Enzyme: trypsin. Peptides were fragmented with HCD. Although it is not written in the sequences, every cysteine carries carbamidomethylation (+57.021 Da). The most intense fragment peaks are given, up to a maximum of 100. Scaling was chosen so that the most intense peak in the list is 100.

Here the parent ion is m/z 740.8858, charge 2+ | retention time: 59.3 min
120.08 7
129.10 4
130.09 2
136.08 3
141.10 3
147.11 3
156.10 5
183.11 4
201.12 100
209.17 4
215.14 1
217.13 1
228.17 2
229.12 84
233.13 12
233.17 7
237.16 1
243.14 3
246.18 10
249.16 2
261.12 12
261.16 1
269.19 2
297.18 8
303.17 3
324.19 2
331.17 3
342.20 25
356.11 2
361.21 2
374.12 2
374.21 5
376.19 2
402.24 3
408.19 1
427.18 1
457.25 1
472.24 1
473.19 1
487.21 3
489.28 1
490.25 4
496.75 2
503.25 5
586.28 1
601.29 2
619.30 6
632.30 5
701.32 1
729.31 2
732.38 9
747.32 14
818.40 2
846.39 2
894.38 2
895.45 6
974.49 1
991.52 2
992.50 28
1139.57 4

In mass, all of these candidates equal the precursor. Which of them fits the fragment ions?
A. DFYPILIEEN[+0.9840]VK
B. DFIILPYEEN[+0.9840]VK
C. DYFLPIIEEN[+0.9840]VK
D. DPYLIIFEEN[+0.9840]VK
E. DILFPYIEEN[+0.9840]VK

E - DILFPYIEEN[+0.9840]VK.

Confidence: 0.99
Annotation: 201.12: a2; 229.12: b2; 992.50: y8; 342.20: b3; 747.32: internal-PYIEEN[+0.9840]; 261.12: internal-PY; 233.13: internal-PY-28; 246.18: y2; 732.38: y6; 233.17: internal-LF-28; 120.08: F immonium; 895.45: y7; 619.30: y5; 374.21: internal-PYI; 503.25: internal-PYIE; 632.30: internal-PYIEE; 1139.57: y9; 490.25: y4; 129.10: y1-18; 147.11: y1; 136.08: Y immonium; 487.21: internal-IEEN[+0.9840]; 243.14: internal-IE; 361.21: y3; 356.11: internal-EEN[+0.9840]-18; 324.19: b3-18; 991.52: b8; 130.09: y1-17; 601.29: y5-18; 374.12: internal-EEN[+0.9840]; 228.17: y2-18; 496.75: y8(2+); 472.24: y4-18; 261.16: internal-LF; 473.19: internal-EEN[+0.9840]V; 408.19: internal-FPY; 974.49: y8-18; 215.14: internal-IE-28